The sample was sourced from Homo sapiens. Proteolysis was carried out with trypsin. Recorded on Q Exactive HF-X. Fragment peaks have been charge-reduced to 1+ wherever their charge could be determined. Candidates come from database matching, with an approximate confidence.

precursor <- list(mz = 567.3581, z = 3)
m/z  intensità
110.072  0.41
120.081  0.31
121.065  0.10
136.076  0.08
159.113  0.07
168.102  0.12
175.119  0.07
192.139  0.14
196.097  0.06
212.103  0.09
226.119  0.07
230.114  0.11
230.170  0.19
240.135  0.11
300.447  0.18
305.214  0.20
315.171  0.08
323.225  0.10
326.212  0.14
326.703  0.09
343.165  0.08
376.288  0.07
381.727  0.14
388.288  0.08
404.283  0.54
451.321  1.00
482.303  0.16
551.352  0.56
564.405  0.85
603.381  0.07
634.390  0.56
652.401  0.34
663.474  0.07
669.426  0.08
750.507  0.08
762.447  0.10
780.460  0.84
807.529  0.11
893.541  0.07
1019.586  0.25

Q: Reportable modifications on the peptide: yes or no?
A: Yes. The peptide carries the following: a TMTpro tag on the N-terminus and a TMTpro tag on K10.

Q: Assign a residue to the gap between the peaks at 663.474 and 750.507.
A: It works out to 87.033, which fits serine (S) (residue mass 87.032).

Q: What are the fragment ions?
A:
y1: 451.321
y2: 564.405
b4: 780.460
b3-H2O: 634.390
b2: 551.352
b1: 404.283
b3: 652.401
F immonium: 120.081
b7-H2O: 1019.586
intact tag: 305.214
y5: 807.529
TQ internal: 230.114
b4-H2O: 762.447
TQ-H2O internal: 212.103
y4: 750.507
a1: 376.288
y3: 663.474
b5: 893.541

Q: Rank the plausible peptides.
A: [TMTpro]-VFTQLGSVLK[TMTpro] 99%